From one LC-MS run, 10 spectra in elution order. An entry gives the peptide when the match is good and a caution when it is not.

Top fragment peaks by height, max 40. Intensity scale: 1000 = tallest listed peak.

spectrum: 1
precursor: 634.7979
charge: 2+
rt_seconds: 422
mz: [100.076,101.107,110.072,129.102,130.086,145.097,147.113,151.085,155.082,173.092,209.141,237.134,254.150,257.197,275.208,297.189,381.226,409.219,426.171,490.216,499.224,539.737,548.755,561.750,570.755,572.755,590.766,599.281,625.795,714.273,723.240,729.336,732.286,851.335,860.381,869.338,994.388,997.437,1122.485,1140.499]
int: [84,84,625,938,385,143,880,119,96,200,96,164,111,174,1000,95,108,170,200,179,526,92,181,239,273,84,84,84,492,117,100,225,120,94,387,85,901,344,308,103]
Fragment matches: 101.107 -> immonium K | 110.072 -> immonium H | 129.102 -> y1-H2O | 130.086 -> y1-NH3 | 145.097 -> a2 | 147.113 -> y1 | 155.082 -> b2-H2O | 173.092 -> b2 | 209.141 -> internal VH-CO | 237.134 -> internal VH | 254.150 -> b3-H2O | 257.197 -> y2-H2O | 275.208 -> y2 | 381.226 -> a4 | 409.219 -> b4 | 490.216 -> y8-H2O^2 | 499.224 -> y8^2 | 548.755 -> y9^2 | 561.750 -> b10^2 | 590.766 -> y10-NH3^2 | 599.281 -> y10^2 | 625.795 -> precursor-H2O^2 | 729.336 -> y6 | 860.381 -> y7 | 994.388 -> b9 | 997.437 -> y8 | 1122.485 -> b10
Proposed sequence: ATVHMSETDKK and a sodium ion in place of a proton (+21.982 Da), position not fixed by the fragments, strong, 90%
Taxon: Salmo salar

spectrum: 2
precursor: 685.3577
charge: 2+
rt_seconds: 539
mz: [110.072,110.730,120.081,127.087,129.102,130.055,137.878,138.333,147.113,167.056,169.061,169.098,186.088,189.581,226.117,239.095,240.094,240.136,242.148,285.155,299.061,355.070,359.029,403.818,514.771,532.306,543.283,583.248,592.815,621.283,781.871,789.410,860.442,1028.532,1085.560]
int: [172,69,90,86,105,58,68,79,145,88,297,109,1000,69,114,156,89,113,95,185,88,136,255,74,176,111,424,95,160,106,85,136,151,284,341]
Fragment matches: 129.102 -> y1-H2O | 147.113 -> y1 | 169.061 -> b2-NH3 | 169.098 -> internal PA | 186.088 -> b2 | 226.117 -> internal GPA | 240.136 -> internal PAA | 285.155 -> b3 | 514.771 -> y9^2 | 532.306 -> y4 | 543.283 -> y10^2 | 592.815 -> y11^2 | 789.410 -> y6 | 860.442 -> y7 | 1028.532 -> y9 | 1085.560 -> y10
Proposed sequence: GQVGPAAEQAK[Carbamidomethyl]EK, moderate, 65% or GQVGPAAEQAKE[Carbamidomethyl]K, very weak, 5%
Positional isomers that this scan does not fully resolve.

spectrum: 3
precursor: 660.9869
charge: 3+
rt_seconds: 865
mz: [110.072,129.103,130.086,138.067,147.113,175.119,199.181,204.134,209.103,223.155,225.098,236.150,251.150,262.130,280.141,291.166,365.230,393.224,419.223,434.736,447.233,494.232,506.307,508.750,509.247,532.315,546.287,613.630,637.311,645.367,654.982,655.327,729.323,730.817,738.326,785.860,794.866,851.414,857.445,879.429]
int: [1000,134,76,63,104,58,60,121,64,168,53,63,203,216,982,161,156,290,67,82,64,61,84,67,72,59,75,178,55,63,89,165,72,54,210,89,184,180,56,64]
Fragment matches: 110.072 -> immonium H | 129.103 -> y1-H2O | 130.086 -> y1-NH3 | 147.113 -> y1 | 204.134 -> y2 | 209.103 -> internal AH | 223.155 -> internal HL-CO | 225.098 -> internal HS | 251.150 -> internal HL | 262.130 -> b3-H2O | 280.141 -> b3 | 291.166 -> y3 | 365.230 -> a4 | 393.224 -> b4 | 419.223 -> y4 | 494.232 -> b10^2 | 506.307 -> b5 | 532.315 -> y5 | 613.630 -> y17^3 | 637.311 -> y18^3 | 654.982 -> precursor-H2O^3 | 729.323 -> y14-H2O^2 | 738.326 -> y14^2 | 785.860 -> y15-H2O^2 | 794.866 -> y15^2 | 851.414 -> y16^2 | 857.445 -> y8
Proposed sequence: AAHLLGGETDHSHTLQSGK and a sodium ion in place of a proton (+21.982 Da), position not fixed by the fragments, strong, 90%
Taxon: Salmo salar

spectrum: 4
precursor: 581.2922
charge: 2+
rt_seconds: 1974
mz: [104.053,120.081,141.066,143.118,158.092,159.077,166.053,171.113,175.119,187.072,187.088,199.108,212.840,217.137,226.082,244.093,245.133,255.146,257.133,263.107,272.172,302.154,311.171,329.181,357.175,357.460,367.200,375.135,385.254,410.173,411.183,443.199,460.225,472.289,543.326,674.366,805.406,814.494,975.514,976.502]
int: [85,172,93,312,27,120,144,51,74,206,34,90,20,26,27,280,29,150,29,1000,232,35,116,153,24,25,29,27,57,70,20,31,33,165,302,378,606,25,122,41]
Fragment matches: 104.053 -> immonium M | 143.118 -> internal GI-CO | 158.092 -> y1-NH3 | 159.077 -> a2 | 171.113 -> internal GI | 175.119 -> y1 | 187.072 -> b2 | 217.137 -> internal IM-CO | 226.082 -> b3-H2O | 244.093 -> b3 | 245.133 -> internal IM | 255.146 -> y2-NH3 | 272.172 -> y2 | 302.154 -> internal GIM | 329.181 -> a4 | 357.175 -> b4 | 385.254 -> y3 | 472.289 -> y4 | 543.326 -> y5 | 674.366 -> y6 | 805.406 -> y7 | 975.514 -> y9
Proposed sequence: GEGIMMASIPR, moderate, 75%

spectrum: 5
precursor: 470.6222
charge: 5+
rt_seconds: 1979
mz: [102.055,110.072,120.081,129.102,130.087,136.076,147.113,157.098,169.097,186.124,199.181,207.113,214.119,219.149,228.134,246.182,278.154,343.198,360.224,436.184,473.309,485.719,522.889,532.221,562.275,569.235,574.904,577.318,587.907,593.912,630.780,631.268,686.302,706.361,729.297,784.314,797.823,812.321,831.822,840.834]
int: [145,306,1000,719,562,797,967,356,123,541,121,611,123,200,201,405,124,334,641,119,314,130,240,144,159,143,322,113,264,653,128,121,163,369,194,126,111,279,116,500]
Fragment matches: 102.055 -> immonium E | 110.072 -> immonium H | 120.081 -> immonium F | 129.102 -> a2 | 130.087 -> y1-NH3 | 147.113 -> y1 | 157.098 -> b2 | 186.124 -> internal NV-CO | 214.119 -> internal NV | 228.134 -> internal NI | 246.182 -> y2 | 343.198 -> y3-NH3 | 360.224 -> y3 | 473.309 -> y4 | 630.780 -> y12^2 | 686.302 -> y13-H2O^2 | 797.823 -> b14^2
Proposed sequence: VGSNENIFVESQDHAGGPLNVK with a calcium ion in place of two protons (+37.947 Da) (unlocalised), weak, 40%

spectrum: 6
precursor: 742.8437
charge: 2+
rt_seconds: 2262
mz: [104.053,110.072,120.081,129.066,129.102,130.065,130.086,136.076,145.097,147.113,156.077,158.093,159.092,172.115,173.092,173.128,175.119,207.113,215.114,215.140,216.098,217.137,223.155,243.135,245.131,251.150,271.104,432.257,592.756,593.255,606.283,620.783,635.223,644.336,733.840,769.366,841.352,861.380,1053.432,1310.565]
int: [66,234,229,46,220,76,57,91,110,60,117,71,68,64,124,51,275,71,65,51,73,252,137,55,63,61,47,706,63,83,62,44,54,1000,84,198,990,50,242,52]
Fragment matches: none
Proposed sequence: unassigned

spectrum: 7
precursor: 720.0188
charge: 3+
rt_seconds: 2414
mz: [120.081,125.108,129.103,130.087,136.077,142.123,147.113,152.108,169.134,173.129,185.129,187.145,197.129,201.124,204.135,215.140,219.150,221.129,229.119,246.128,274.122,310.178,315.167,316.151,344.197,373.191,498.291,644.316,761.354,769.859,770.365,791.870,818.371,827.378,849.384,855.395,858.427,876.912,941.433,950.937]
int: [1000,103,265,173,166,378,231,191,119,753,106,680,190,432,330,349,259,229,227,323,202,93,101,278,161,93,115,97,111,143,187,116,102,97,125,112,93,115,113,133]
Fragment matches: 120.081 -> immonium F | 129.103 -> y1-H2O | 130.087 -> y1-NH3 | 136.077 -> immonium Y | 147.113 -> y1 | 173.129 -> internal SI-CO | 187.145 -> a2 | 197.129 -> b2-H2O | 201.124 -> internal SI | 204.135 -> y2 | 215.140 -> b2 | 315.167 -> y3-H2O | 316.151 -> y3-NH3 | 344.197 -> b3-H2O | 791.870 -> y14^2 | 849.384 -> y15^2
Proposed sequence: LTFVDTPTIYEHGSIIEGK + a calcium ion in place of two protons (+37.947 Da) (site open), weak, 40%

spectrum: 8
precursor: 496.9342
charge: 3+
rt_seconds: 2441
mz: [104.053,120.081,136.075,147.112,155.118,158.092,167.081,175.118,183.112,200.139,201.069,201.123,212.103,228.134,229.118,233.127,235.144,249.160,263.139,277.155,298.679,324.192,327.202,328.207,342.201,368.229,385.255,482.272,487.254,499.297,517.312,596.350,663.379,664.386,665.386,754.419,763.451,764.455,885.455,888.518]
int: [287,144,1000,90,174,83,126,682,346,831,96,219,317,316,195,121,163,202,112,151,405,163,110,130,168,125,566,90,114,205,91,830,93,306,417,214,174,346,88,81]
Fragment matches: 104.053 -> immonium M | 136.075 -> immonium Y | 158.092 -> y1-NH3 | 175.118 -> y1 | 201.123 -> a2 | 212.103 -> internal PN | 229.118 -> b2 | 235.144 -> internal YV-CO | 249.160 -> internal LY-CO | 263.139 -> internal YV | 277.155 -> internal LY | 298.679 -> y5^2 | 324.192 -> b3-H2O | 342.201 -> b3 | 368.229 -> y3-NH3 | 385.255 -> y3 | 482.272 -> y4-NH3 | 487.254 -> b4-H2O | 499.297 -> y4 | 596.350 -> y5 | 754.419 -> y7 | 885.455 -> y8
Proposed sequence: EVLYVMSAPNPLR, very strong, 99%
PTMs: none
Termini: one end was not made by the enzyme

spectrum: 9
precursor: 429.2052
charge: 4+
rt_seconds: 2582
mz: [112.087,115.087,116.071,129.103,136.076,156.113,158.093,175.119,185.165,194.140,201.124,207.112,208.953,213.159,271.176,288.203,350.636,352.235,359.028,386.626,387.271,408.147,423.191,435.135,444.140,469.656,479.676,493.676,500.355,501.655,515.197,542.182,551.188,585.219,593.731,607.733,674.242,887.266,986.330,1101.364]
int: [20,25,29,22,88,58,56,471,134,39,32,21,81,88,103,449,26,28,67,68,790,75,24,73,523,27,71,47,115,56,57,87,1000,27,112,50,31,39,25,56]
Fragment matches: 112.087 -> immonium R-NH3 | 136.076 -> immonium Y | 158.093 -> y1-NH3 | 175.119 -> y1 | 185.165 -> internal LV-CO | 194.140 -> y3^2 | 207.112 -> a2 | 213.159 -> internal LV | 271.176 -> y2-NH3 | 288.203 -> y2 | 387.271 -> y3 | 500.355 -> y4 | 887.266 -> b8 | 986.330 -> b9 | 1101.364 -> b10
Proposed sequence: YASAPEDDVDILVIR with a calcium ion in place of two protons (+37.947 Da) (unlocalised), strong, 90%

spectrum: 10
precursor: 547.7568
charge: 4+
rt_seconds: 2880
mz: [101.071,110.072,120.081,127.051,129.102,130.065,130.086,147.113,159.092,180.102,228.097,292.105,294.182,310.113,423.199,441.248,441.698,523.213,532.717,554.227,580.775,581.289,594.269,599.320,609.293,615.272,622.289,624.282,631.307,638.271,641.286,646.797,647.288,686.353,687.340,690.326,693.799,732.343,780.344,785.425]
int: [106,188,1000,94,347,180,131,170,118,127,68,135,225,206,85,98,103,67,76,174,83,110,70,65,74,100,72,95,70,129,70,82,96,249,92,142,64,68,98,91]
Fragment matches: none
Proposed sequence: unknown

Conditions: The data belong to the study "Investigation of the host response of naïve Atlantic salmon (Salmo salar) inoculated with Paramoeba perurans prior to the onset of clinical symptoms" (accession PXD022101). The sample analysed here came from Salmo salar. Recorded for this sample: material: blood serum. Proteins were proteolysed with trypsin. How were the spectra acquired? On Q Exactive, using HCD.